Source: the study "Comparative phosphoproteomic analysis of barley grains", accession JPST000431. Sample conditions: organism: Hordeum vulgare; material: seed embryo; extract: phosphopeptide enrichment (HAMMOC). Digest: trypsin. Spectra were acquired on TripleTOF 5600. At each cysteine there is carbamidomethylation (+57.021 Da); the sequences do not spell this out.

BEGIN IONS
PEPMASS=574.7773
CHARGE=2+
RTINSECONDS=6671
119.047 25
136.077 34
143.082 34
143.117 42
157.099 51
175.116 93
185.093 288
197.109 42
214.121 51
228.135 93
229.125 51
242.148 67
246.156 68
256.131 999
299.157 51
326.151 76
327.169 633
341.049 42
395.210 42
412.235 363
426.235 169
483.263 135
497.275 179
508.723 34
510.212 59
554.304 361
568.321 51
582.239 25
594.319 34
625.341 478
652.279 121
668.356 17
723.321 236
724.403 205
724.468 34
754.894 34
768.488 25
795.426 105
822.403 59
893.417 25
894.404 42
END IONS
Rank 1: [Acetyl]-AAAAVAAAPS[Phospho]AR
Reliability: 99%
Other candidates: none
Mods: acetylation on the N-terminus and phosphorylation on S10
Formula: C45H78N15O18P
Calculated monoisotopic mass: 1147.5387 Da
Error: +1.2 ppm
Stretches of unproven order: A1-A2, P9-S10
Matched peaks: int. AA 143.082; a2 157.099; y1 175.116; b2 185.093; int. AAA 214.121; a3 228.135; y2 246.156; b3 256.131; b4 327.169; y4-H3PO4 412.235; b5 426.235; y5-H3PO4 483.263; b6 497.275; y4 510.212; y6-H3PO4 554.304; y7-H3PO4 625.341; y6 652.279; y7 723.321; y8-H3PO4 724.403; y8 822.403; y9 893.417